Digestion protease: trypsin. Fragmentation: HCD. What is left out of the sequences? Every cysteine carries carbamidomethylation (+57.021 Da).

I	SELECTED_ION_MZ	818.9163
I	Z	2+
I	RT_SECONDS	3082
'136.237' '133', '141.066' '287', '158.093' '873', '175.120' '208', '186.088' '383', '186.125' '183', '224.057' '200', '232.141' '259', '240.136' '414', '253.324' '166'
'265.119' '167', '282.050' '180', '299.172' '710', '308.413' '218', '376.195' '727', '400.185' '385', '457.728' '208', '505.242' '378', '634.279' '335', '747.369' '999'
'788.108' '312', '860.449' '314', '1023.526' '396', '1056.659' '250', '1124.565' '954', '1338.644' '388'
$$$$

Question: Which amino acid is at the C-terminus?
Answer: Arginine [R].

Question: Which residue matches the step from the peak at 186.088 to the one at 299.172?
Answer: The gap comes to 113.084. The residue that fits is leucine or isoleucine (L/I), residue mass 113.084.

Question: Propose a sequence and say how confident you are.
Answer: NAIDVTYLLEEGSGR
Reliability: 0.99

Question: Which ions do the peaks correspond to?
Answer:
- 175.12: y1
- 232.14: y2
- 376.20: y4
- 505.24: y5
- 634.28: y6
- 747.37: y7
- 860.45: y8
- 1023.53: y9
- 1124.57: y10
- 1338.64: y12
- 186.09: b2
- 299.17: b3
- 158.09: a2
- 265.12: TY internal